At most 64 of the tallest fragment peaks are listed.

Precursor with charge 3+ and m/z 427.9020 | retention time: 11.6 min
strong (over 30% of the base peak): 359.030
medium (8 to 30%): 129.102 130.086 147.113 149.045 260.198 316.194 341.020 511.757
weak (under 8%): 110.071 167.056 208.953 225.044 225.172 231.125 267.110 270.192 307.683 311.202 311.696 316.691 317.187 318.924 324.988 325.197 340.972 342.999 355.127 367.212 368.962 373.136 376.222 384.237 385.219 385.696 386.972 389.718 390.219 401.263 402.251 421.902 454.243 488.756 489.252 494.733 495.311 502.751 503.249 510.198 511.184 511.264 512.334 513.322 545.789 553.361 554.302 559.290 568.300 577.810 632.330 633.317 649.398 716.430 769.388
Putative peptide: RLNKHEEN[+0.9840]LK - 0.98
Calculated monoisotopic mass: 1280.6837 Da; Mass error: +0.4 ppm; Matched intensity: 36%; Bonds covered: 8 of 9; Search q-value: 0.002; Protein match: Large ribosomal subunit protein uL29 (RPL35, P42766); Residues: 94-103; Precursor neutral mass: 1280.684 Da; Residues the ladder does not order: R1-L2
Assignments:
110.071 imm. H
129.102 y1-18
130.086 y1-17
147.113 y1
260.198 y2
270.192 b2
316.194 b5-18^2
316.691 b5-17^2
325.197 b5^2
367.212 b3-17
384.237 b3
389.718 b6^2
421.902 parent-18^3
454.243 b7^2
495.311 b4-17
502.751 b8-18^2
503.249 b8-17^2
511.184 internal-HEEN[+0.9840]
511.757 b8^2
512.334 b4
554.302 y9-18^2
559.290 b9-18^2
568.300 b9^2
633.317 y5
649.398 b5

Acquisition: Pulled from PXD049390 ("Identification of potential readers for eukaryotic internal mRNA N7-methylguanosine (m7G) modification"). The sample analysed here came from Homo sapiens. The sample: strain: HepG2; material: cell lysate; extract: biotinylated RNA probe streptavidin pull-down; fraction: gel band 09. Proteins were cut into peptides with trypsin. Instrument of acquisition: Orbitrap Fusion Lumos.